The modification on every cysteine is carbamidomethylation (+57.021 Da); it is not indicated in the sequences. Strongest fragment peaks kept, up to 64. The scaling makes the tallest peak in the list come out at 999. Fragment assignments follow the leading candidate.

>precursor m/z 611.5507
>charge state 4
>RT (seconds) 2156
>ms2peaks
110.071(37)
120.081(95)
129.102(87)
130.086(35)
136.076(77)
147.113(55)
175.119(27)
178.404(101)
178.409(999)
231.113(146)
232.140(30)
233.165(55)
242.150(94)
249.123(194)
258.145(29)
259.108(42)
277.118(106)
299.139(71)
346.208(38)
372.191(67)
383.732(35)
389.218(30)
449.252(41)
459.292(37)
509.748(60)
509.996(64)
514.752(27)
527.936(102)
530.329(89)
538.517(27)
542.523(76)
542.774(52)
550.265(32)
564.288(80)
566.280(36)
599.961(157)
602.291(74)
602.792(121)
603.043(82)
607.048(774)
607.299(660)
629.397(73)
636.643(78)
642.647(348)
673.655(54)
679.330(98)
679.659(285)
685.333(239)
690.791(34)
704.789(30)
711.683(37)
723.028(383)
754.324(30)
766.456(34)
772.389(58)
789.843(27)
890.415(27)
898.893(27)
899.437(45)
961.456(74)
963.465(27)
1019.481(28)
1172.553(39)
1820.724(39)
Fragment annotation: 147.113 y1, 346.208 y3, 459.292 y4, 530.329 y5, 629.397 y6, 766.456 y7, 383.732 y7^2, 449.252 y8^2, 527.936 y13^3, 566.280 y14^3, 899.437 y15^2, 599.961 y15^3, 963.465 y16^2, 642.647 y16^3, 685.333 y17^3, 723.028 y18^3, 542.523 y18^4, 277.118 b2, 129.102 y1-H2O, 130.086 y1-NH3, 258.145 y2-NH3, 259.108 b2-H2O, 372.191 b3-H2O, 898.893 b14-H2O^2, 249.123 a2, 607.048 p-H2O^4, 607.299 p-NH3^4, 242.150 int. LQ, 389.218 int. FLQ, 110.071 imm. H, 120.081 imm. F, 542.774 y18^4 M+1
Suggested sequence: EFLQQTDDRFHEMHVALAQK
P(correct): 99%
Modified residues: none
Chemical formula: C107H163N31O33S
Precursor error: -0.5 ppm
Share of listed intensity explained: 58%
Backbone bonds with an ion: 13 of 19
From protein: E3 ubiquitin-protein ligase TRAF7 (TRAF7, Q6Q0C0)
Organism: Homo sapiens
Neutral mass: 2442.174 Da

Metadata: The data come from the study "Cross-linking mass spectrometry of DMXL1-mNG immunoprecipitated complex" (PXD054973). Material from Homo sapiens was analysed. Anti-mNG nanobody bead immunoprecipitation, on-bead DSSO cross-linking, LysC/trypsin digestion, SCX fractionation into 11 pooled fractions plus unfractionated; C18 90-min gradient, Orbitrap Fusion Lumos with FAIMS Pro, stepped HCD MS2. Conditions of this sample: strain: U2OS; material: cells; genotype: DMXL1-mNeonGreen tagged; extract: anti-mNeonGreen immunoprecipitate, DSSO cross-linked peptides. The proteins had been digested by trypsin. Spectra were recorded on Orbitrap Fusion Lumos using HCD fragmentation.